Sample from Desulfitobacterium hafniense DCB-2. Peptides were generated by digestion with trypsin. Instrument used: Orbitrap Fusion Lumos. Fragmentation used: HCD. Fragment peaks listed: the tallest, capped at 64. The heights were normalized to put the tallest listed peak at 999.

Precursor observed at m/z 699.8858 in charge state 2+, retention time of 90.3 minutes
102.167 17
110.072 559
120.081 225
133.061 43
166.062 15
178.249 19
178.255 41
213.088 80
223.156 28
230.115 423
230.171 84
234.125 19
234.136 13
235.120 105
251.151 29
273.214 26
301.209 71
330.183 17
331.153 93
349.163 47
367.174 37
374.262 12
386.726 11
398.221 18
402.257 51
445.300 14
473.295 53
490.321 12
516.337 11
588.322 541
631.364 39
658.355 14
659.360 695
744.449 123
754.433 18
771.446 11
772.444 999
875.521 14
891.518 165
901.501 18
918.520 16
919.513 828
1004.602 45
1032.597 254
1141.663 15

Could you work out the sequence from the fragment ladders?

With a charge of 2+, the precursor at m/z 699.8858 amounts to 1397.757 Da as a neutral molecule.

y fragments, read from the C-terminus, starting with one water and one proton (19.018):
y1 133.061: +114.043 = N
y2 230.115: +97.054 = P
y3 367.174: +137.059 = H
From the final y ion to the whole peptide (MH+): 1031.59 = an unread stretch

b ladder, starting at 1.007 for a proton, read from the N-terminus:
b1 301.209: +300.202 = A with the terminal +229.16
b2 402.257: +101.048 = T
b3 473.295: +71.038 = A
b4 588.322: +115.027 = D
b5 659.360: +71.038 = A
b6 772.444: +113.084 = L/I
b7 919.513: +147.069 = F
b8 1032.597: +113.084 = L/I
What remains between the final b ion and the whole peptide (MH+, less water)? 348.16 = an unread stretch

The match is the peptide [TMT6plex]-ATADALFLHPN. Its calculated mass is 1397.751 Da. The mass differences alone cannot distinguish L from I.

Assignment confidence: confident
Identified fragments:
133.06 y1
230.12 y2
367.17 y3
301.21 b1
402.26 b2
473.30 b3
588.32 b4
659.36 b5
772.44 b6
919.51 b7
1032.60 b8
213.09 y2-17
349.16 y3-18
754.43 b6-18
901.50 b7-18
273.21 a1
374.26 a2
445.30 a3
631.36 a5
744.45 a6
891.52 a7
1004.60 a8
223.16 int LH-28
235.12 int HP
251.15 int LH
398.22 int FLH
110.07 immonium H
120.08 immonium F
230.17 whole tag